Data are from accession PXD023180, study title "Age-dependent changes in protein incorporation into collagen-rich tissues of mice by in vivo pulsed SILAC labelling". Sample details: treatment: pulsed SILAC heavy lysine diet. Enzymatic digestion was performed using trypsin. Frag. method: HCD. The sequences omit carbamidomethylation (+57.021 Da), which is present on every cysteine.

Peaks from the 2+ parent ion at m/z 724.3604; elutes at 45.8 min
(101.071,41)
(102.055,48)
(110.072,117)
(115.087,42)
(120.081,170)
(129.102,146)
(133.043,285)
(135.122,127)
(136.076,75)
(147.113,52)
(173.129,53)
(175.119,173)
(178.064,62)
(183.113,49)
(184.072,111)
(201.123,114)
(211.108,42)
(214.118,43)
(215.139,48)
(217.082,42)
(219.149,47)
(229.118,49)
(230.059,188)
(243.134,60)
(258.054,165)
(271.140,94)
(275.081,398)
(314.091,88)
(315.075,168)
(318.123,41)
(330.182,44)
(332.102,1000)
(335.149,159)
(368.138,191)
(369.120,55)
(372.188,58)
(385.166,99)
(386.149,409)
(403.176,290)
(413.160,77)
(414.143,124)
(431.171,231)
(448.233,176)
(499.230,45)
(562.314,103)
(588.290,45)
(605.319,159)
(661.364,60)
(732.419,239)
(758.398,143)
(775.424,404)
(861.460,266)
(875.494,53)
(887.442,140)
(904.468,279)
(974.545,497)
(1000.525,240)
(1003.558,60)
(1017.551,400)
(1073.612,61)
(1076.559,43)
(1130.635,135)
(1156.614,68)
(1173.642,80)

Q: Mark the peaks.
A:
175.12  y1
335.15  y2
448.23  y3
605.32  y4
775.42  y6
904.47  y7
1017.55  y8
1173.64  y10
275.08  b2
332.10  b3
431.17  b4
318.12  y2-NH3
588.29  y4-NH3
758.40  y6-NH3
887.44  y7-NH3
1000.53  y8-NH3
1156.61  y10-NH3
258.05  b2-NH3
314.09  b3-H2O
315.08  b3-NH3
413.16  b4-H2O
414.14  b4-NH3
133.04  a1
403.18  a4
215.14  int(LE-CO)
243.13  int(LE)
271.14  int(NGV)
102.06  immonium E

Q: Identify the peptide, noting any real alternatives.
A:
  CNGVLEGIR(+0.98)ICR	fairly high

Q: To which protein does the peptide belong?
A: Myosin-2 (Myh2, G3UW82), residues 702 to 713; it is shared, with other genes numbering 12.

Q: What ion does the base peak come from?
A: Assignment for m/z 332.102: b3, i.e. the first 3 residues (CNG), charge 1+.

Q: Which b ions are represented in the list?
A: b2, b3 and b4.

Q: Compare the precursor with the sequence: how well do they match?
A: The calculated m/z is 724.3609, so the error is -0.6 ppm.